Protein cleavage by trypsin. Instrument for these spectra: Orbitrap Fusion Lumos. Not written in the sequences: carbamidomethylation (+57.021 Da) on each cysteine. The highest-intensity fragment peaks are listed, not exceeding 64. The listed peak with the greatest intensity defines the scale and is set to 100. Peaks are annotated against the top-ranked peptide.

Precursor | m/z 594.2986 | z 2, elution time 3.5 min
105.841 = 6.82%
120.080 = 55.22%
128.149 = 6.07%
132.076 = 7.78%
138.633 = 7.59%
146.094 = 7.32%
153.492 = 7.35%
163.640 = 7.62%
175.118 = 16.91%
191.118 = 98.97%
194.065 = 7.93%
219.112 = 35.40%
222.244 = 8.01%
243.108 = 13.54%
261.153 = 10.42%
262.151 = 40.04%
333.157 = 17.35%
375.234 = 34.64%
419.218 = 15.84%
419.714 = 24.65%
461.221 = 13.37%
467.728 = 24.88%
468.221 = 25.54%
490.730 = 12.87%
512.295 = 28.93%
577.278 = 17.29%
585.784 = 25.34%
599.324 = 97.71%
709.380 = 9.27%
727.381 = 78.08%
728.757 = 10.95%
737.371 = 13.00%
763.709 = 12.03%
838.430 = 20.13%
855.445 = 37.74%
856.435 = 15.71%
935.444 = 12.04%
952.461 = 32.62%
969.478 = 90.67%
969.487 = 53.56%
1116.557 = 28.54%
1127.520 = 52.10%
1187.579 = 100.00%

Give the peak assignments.
175.118,y1
262.151,y2
375.234,y3
512.295,y4
599.324,y5
727.381,y6
855.445,y7
969.487,y8
1116.557,y9
219.112,b2
333.157,b3
461.221,b4
709.380,y6-H2O
838.430,y7-NH3
419.218,y7-H2O²⁺
419.714,y7-NH3²⁺
952.461,y8-NH3
191.118,a2
585.784,p-NH3²⁺
243.108,internal NQ
120.080,immonium F

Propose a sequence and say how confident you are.
AFNQQSHLSR
Confidence in the match: secure, 99%
Other candidates: nothing close

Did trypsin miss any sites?
Count: 0.